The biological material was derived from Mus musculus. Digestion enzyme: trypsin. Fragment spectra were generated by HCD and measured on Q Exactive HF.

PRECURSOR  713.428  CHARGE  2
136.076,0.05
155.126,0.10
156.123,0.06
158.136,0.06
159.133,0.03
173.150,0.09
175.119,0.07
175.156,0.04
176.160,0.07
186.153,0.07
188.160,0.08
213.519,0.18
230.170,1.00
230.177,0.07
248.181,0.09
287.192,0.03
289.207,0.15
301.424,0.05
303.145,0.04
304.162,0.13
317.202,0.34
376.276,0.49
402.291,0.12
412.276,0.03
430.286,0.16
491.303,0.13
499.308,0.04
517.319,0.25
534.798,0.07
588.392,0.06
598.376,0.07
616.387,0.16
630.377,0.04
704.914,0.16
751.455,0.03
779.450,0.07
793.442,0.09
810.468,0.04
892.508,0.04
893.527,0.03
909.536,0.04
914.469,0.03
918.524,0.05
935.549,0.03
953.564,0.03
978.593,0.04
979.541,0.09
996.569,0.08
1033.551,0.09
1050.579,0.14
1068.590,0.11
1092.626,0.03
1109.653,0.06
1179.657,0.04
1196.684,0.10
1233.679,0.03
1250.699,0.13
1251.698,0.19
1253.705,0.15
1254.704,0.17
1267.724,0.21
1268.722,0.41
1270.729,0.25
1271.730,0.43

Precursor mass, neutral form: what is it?
Neutral mass: 1424.841 Da; formula: (m/z − 1.00728) × 2.

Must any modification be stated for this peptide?
Yes, list a TMT 6/10/11-plex tag on the N-terminus and a TMT 6/10/11-plex tag on K8.

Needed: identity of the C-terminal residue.
It is lysine (K).

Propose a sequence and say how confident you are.
1. (tmt)-SISVYRDK(tmt): 99%

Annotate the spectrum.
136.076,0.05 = imm Y
155.126,0.10 = unassigned
156.123,0.06 = unassigned
158.136,0.06 = unassigned
159.133,0.03 = unassigned
173.150,0.09 = unassigned
175.119,0.07 = unassigned
175.156,0.04 = unassigned
176.160,0.07 = unassigned
186.153,0.07 = unassigned
188.160,0.08 = unassigned
213.519,0.18 = unassigned
230.170,1.00 = intact tag
230.177,0.07 = unassigned
248.181,0.09 = unassigned
287.192,0.03 = unassigned
289.207,0.15 = a1
301.424,0.05 = unassigned
303.145,0.04 = unassigned
304.162,0.13 = unassigned
317.202,0.34 = b1
376.276,0.49 = y1
402.291,0.12 = a2
412.276,0.03 = b2-H2O
430.286,0.16 = b2
491.303,0.13 = y2
499.308,0.04 = b3-H2O
517.319,0.25 = b3
534.798,0.07 = unassigned
588.392,0.06 = a4
598.376,0.07 = b4-H2O
616.387,0.16 = b4
630.377,0.04 = y3-NH3
704.914,0.16 = prec-NH3++
751.455,0.03 = a5
779.450,0.07 = b5
793.442,0.09 = y4-NH3
810.468,0.04 = y4
892.508,0.04 = y5-NH3
893.527,0.03 = unassigned
909.536,0.04 = y5
914.469,0.03 = unassigned
918.524,0.05 = b6-NH3
935.549,0.03 = b6
953.564,0.03 = unassigned
978.593,0.04 = unassigned
979.541,0.09 = y6-NH3
996.569,0.08 = y6
1033.551,0.09 = b7-NH3
1050.579,0.14 = b7
1068.590,0.11 = unassigned
1092.626,0.03 = y7-NH3
1109.653,0.06 = y7
1179.657,0.04 = unassigned
1196.684,0.10 = unassigned
1233.679,0.03 = unassigned
1250.699,0.13 = unassigned
1251.698,0.19 = unassigned
1253.705,0.15 = unassigned
1254.704,0.17 = unassigned
1267.724,0.21 = unassigned
1268.722,0.41 = unassigned
1270.729,0.25 = unassigned
1271.730,0.43 = unassigned

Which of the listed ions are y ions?
y1, y2, y4, y5, y6 and y7.

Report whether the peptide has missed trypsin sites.
1 altogether: after R6.

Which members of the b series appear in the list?
b1, b2, b3, b4, b5, b6 and b7.